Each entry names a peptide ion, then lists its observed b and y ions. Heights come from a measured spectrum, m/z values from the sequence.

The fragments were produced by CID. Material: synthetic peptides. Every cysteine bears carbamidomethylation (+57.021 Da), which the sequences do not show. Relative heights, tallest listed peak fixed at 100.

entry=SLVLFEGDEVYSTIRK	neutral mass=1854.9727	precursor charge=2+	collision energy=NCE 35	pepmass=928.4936
Mass | int | annotation
300.1918 | 8 | b3+
303.2139 | 4 | y2+
413.2758 | 6 | b4+
416.2980 | 2 | y3+
498.2797 | 1 | y8++
517.3456 | 5 | y4+
560.3442 | 6 | b5+
584.3038 | 5 | y10++
604.3777 | 21 | y5+
648.8251 | 6 | y11++
689.3868 | 24 | b6+
722.3594 | 19 | y12++
746.4083 | 2 | b7+
767.4410 | 42 | y6+
778.9014 | 57 | y13++
828.4356 | 35 | y14++
855.4409 | 7 | b15++
861.4352 | 11 | b8+
866.5094 | 21 | y7+
990.4778 | 12 | b9+
995.5520 | 44 | y8+
1089.5463 | 8 | b10+
1110.5790 | 14 | y9+
1167.6005 | 100 | y10+
1252.6096 | 5 | b11+
1296.6431 | 53 | y11+
1339.6416 | 2 | b12+
1440.6893 | 1 | b13+
1443.7114 | 44 | y12+
1556.7955 | 13 | y13+
1655.8639 | 2 | y14+
1709.8745 | 5 | b15+

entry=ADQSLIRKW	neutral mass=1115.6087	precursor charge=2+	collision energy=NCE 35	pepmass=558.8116
Mass | int | annotation
187.0713 | 3 | b2+
205.0972 | 5 | y1+
315.1299 | 4 | b3+
333.1921 | 6 | y2+
358.2343 | 1 | y5++
392.7192 | 1 | b7++
401.7503 | 1 | y6++
402.1619 | 5 | b4+
465.7796 | 100 | y7++
489.2932 | 22 | y3+
515.2460 | 7 | b5+
523.2931 | 11 | y8++
602.3773 | 30 | y4+
628.3301 | 2 | b6+
715.4614 | 16 | y5+
784.4312 | 14 | b7+
802.4934 | 25 | y6+
912.5261 | 17 | b8+
930.5519 | 5 | y7+
1045.5789 | 1 | y8+

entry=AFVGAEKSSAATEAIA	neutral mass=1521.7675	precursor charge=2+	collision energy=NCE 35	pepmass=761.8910
Mass | int | annotation
219.1128 | 1 | b2+
274.1761 | 1 | y3+
318.1812 | 1 | b3+
375.2027 | 1 | b4+
403.2187 | 1 | y4+
439.2243 | 1 | b9++
446.2398 | 2 | b5+
504.2664 | 2 | y5+
510.2614 | 1 | b11++
539.2748 | 1 | y11++
560.7853 | 1 | b12++
575.2824 | 4 | b6+
575.3035 | 4 | y6+
603.3041 | 4 | y13++
625.3066 | 51 | b13++
646.3406 | 7 | y7+
652.8383 | 6 | y14++
660.8251 | 49 | b14++
703.3774 | 13 | b7+
717.3672 | 100 | b15++
726.3724 | 2 | y15++
733.3727 | 2 | y8+
790.4094 | 1 | b8+
820.4047 | 1 | y9+
877.4414 | 3 | b9+
948.4785 | 5 | b10+
948.4996 | 5 | y10+
1019.5156 | 2 | b11+
1077.5422 | 1 | y11+
1120.5634 | 1 | b12+
1148.5793 | 1 | y12+
1205.6008 | 1 | y13+
1249.6060 | 7 | b13+
1304.6692 | 1 | y14+
1320.6431 | 3 | b14+